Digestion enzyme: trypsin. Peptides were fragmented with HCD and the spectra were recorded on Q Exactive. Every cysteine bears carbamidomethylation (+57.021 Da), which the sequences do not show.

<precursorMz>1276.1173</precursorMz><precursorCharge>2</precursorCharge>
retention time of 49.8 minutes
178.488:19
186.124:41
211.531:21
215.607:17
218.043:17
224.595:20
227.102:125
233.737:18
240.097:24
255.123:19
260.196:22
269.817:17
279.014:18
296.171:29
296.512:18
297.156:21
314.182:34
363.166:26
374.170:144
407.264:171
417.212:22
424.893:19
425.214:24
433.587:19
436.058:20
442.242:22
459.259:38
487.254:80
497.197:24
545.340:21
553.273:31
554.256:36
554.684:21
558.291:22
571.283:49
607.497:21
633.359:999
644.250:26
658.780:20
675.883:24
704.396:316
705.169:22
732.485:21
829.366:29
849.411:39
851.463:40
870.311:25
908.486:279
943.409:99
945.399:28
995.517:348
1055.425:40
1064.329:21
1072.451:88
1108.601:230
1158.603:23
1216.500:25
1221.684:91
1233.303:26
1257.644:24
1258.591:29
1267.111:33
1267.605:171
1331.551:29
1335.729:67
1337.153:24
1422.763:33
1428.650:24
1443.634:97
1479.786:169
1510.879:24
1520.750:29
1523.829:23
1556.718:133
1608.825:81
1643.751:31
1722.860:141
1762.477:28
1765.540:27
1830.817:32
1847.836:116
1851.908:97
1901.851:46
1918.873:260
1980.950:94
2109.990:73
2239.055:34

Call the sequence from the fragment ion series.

The precursor at m/z 1276.1173 with charge 2+ has a neutral mass of 2550.220 Da.

y ions, from the C-terminus, starting at water plus a proton (19.018):
y2 260.196: +241.178 = a gap that fits K + L/I (order open)
y3 407.264: +147.068 = F
y5 633.359: +226.095 = a gap that fits E + P (order open)
y6 704.396: +71.037 = A
y7 851.463: +147.067 = F
y8 908.486: +57.023 = G
y9 995.517: +87.031 = S
y10 1108.601: +113.084 = L/I
y11 1221.684: +113.083 = L/I
y12 1335.729: +114.045 = N
y13 1422.763: +87.034 = S
y14 1479.786: +57.023 = G
y15 1608.825: +129.039 = E
y16 1722.860: +114.035 = N
y17 1851.908: +129.048 = E
y18 1980.950: +129.042 = E
y19 2109.990: +129.040 = E
From the final y ion to the full peptide (MH+): 441.24 = a stretch that the mass alone does not identify

b ions in order from the N-terminus, measured from a proton (1.007):
b2 186.124: +185.117 = a gap that fits G + K (order open)
b3 314.182: +128.058 = Q
b4 442.242: +128.060 = Q
b5 571.283: +129.041 = E
b7 829.366: +258.083 = tentatively E + E
b8 943.409: +114.043 = N
b9 1072.451: +129.042 = E
b11 1216.500: +144.049 = a gap that fits G + S (order open)
b13 1443.634: +227.134 = a gap that fits A + R, or L/I + N, or Q + V (order open)
b14 1556.718: +113.084 = L/I
b15 1643.751: +87.033 = S
b17 1847.836: +204.085 = a gap that fits F + G (order open)
b18 1918.873: +71.037 = A

From these steps alone: {185.117}QQEEENEGSNLLSGFA{226.095}F{241.178}. L = Leu or Ile.

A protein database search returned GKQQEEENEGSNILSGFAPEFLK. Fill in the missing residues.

GK weighs 185.116, for the gap of 185.117.
PE weighs 226.095, for the gap of 226.095.
LK weighs 241.179, for the gap of 241.178.
Its calculated mass is 2550.224 Da, and the precursor gives 2550.220.

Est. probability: 99%
Matched peaks:
* 186.124 = b2
* 227.102 = internal PE
* 260.196 = y2
* 296.171 = b3-H2O
* 297.156 = b3-NH3
* 314.182 = b3
* 363.166 = internal SGFA
* 374.170 = internal PEF
* 407.264 = y3
* 425.214 = b4-NH3
* 442.242 = b4
* 487.254 = internal PEFL
* 553.273 = b5-H2O
* 554.256 = b5-NH3
* 571.283 = b5
* 633.359 = y5
* 704.396 = y6
* 829.366 = b7
* 851.463 = y7
* 908.486 = y8
* 943.409 = b8
* 995.517 = y9
* 1055.425 = b9-NH3
* 1072.451 = b9
* 1108.601 = y10
* 1216.500 = b11
* 1221.684 = y11
* 1267.111 = precursor-H2O++
* 1267.605 = precursor-NH3++
* 1335.729 = y12
* 1422.763 = y13
* 1443.634 = b13
* 1479.786 = y14
* 1556.718 = b14
* 1608.825 = y15
* 1643.751 = b15
* 1722.860 = y16
* 1830.817 = b17-NH3
* 1847.836 = b17
* 1851.908 = y17
* 1901.851 = b18-NH3
* 1918.873 = b18
* 1980.950 = y18
* 2109.990 = y19